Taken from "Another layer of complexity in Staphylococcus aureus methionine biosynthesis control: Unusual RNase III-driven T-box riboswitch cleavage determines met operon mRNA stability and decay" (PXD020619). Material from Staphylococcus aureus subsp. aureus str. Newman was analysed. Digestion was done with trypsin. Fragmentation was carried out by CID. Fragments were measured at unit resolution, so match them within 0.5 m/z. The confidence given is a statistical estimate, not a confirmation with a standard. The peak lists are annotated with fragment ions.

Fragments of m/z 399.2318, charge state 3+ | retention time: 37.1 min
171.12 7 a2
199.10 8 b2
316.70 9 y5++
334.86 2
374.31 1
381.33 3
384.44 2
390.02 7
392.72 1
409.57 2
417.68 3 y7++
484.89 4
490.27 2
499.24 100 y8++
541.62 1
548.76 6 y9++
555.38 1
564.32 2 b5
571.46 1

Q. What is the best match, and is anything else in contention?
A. VVYSDPTLK(+8.01)R(+10.01)
Reliability: firm

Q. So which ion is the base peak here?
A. The ion observed at m/z 499.24 is y8++. It represents the last 8 residues (YSDPTLKR), charge 2+.

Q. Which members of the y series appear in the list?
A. y5, y7, y8 and y9.